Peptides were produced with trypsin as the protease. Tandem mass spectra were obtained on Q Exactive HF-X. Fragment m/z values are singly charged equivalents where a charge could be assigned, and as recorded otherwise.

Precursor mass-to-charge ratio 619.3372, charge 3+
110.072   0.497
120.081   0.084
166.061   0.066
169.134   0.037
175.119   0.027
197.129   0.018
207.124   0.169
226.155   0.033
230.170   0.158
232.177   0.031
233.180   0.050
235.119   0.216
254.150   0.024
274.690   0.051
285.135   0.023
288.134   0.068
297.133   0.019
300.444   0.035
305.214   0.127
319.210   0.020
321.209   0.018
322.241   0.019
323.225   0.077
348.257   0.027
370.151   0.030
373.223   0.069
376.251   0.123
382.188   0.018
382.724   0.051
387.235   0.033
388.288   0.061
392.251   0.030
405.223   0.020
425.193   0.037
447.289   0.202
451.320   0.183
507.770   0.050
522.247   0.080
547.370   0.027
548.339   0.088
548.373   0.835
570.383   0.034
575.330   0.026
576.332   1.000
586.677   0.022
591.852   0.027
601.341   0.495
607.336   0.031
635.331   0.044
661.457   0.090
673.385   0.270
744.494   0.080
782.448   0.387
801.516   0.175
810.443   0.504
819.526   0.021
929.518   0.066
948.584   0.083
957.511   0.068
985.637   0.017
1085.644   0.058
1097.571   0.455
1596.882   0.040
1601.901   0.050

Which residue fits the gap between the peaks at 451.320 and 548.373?
The interval measures 97.053 and matches proline (P), residue mass 97.053.

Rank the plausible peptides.
(+304.21)-AAEPHFGT(+79.97)LPK(+304.21), probability 99%

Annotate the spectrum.
H immonium 110.072; F immonium 120.081; int. PH-CO 207.124; int. PH 235.119; y2^2 274.690; int. HF 285.135; tag ion 305.214; a1 348.257; b1 376.251; int. PHF 382.188; b2 447.289; y1 451.320; b7^2 507.770; a3 548.339; y2 548.373; b3 576.332; prec-H3PO4^3 586.677; y8-H3PO4^2 591.852; y3 661.457; b4 673.385; y4-H3PO4 744.494; a5 782.448; y5-H3PO4 801.516; b5 810.443; a6 929.518; y6-H3PO4 948.584; b6 957.511; y7-H3PO4 1085.644; b8-H3PO4 1097.571

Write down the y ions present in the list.
y1, y2 and y3.

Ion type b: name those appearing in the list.
b1, b2, b3, b4, b5, b6 and b7.

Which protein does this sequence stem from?
Kinase suppressor of Ras 1 (KSR1, Q8IVT5), residues 418 to 428.